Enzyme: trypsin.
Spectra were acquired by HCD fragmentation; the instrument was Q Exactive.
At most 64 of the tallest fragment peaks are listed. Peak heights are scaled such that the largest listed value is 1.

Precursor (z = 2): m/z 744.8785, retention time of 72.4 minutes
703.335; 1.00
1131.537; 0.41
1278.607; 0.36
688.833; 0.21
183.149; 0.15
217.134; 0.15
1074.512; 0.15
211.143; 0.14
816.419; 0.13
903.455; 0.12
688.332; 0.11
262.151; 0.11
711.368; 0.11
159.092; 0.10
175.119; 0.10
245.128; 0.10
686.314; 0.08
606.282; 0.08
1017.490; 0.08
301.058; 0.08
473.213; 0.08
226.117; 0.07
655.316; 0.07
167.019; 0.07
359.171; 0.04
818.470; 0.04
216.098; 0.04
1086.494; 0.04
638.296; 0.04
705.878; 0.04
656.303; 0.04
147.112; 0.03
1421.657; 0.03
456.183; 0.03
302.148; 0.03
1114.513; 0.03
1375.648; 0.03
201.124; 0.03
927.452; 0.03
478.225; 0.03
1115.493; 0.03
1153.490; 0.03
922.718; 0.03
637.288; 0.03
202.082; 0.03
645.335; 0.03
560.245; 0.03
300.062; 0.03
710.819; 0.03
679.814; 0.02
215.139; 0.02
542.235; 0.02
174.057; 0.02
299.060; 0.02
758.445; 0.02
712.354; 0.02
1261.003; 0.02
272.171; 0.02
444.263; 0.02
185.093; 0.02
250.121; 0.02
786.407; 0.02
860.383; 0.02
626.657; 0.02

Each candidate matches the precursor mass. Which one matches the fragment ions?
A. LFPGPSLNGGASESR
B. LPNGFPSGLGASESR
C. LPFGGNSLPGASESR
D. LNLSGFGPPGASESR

Answer: C, LPFGGNSLPGASESR.

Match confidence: near certain
What each peak is: 175.119 y1 | 183.149 a2 | 201.124 internal SL | 202.082 internal NS | 211.143 b2 | 216.098 internal GAS | 217.134 internal PF-CO | 226.117 internal PGA | 245.128 internal PF | 262.151 y2 | 302.148 internal PFG | 359.171 internal PFGG | 473.213 internal PFGGN | 478.225 y4 | 560.245 internal PFGGNS | 606.282 y6 | 655.316 b7-H2O | 656.303 b7-NH3 | 679.814 y14-NH3++ | 686.314 y7-NH3 | 688.332 y14++ | 703.335 y7 | 786.407 b8 | 816.419 y8 | 903.455 y9 | 1017.490 y10 | 1074.512 y11 | 1114.513 y12-NH3 | 1131.537 y12 | 1278.607 y13 | 1375.648 y14